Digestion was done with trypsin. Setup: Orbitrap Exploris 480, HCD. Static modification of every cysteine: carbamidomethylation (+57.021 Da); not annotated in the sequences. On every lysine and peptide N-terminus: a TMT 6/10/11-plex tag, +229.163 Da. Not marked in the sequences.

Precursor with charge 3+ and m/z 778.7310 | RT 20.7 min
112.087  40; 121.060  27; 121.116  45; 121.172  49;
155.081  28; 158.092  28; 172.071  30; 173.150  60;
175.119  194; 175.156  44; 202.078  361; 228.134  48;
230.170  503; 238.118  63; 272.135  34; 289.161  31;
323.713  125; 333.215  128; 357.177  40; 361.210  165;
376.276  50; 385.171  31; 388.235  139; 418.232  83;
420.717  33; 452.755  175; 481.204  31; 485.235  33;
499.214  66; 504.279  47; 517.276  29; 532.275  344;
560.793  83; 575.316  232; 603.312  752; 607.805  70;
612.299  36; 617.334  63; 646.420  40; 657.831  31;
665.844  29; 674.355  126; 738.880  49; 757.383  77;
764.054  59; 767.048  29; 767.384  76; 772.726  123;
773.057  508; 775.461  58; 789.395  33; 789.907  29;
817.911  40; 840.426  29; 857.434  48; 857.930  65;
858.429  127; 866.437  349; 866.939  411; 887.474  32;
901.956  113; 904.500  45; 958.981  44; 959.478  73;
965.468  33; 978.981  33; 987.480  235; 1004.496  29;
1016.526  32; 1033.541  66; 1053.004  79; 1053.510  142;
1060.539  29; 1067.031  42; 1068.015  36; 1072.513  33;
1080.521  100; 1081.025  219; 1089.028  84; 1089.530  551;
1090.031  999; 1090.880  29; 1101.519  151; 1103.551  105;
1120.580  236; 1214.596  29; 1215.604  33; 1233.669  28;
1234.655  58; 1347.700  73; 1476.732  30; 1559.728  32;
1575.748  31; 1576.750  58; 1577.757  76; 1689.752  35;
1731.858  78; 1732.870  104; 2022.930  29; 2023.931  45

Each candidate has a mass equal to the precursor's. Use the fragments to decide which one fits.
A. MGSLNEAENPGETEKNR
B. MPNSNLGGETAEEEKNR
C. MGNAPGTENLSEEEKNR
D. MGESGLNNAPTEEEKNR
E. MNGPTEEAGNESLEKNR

(C)
Matched b and y ions by option: 12 for A, 15 for B, 35 for C, 17 for D and 12 for E.

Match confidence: very high
Peaks accounted for: immonium R-NH3 112.087; int PG 155.081; y1-NH3 158.092; int GN 172.071; y1 175.119; int NL 228.134; intact tag 230.170; y2-NH3 272.135; y2 289.161; y3 2+ 323.713; a1 333.215; int ENL 357.177; b1 361.210; int PGTE 385.171; y4 2+ 388.235; b2 418.232; y5 2+ 452.755; int PGTEN 499.214; a3 504.279; y6 2+ 517.276; b3 532.275; y7 2+ 560.793; a4 575.316; b4 603.312; int PGTENL 612.299; y8 2+ 617.334; y3 646.420; y9-NH3 2+ 665.844; y9 2+ 674.355; y10 2+ 738.880; b6 757.383; parent-H2O 3+ 772.726; parent-NH3 3+ 773.057; y4 775.461; y11 2+ 789.395; y12 2+ 817.911; b7-H2O 840.426; y13-H2O 2+ 857.434; y13-NH3 2+ 857.930; b7 858.429; y13 2+ 866.437; y13 2+ M+1 866.939; y5-NH3 887.474; y14 2+ 901.956; y5 904.500; y15 2+ 958.981; a8 959.478; y16-NH3 2+ 978.981; b8 987.480; y6-NH3 1016.526; y6 1033.541; b16 2+ 1080.521; b16 2+ M+1 1081.025; b9 1101.519; y7-NH3 1103.551; y7 1120.580; b10 1214.596; b10 M+1 1215.604; y8 1233.669; y9 1347.700; y10 1476.732; b13 1559.728; y13 1731.858; y13 M+1 1732.870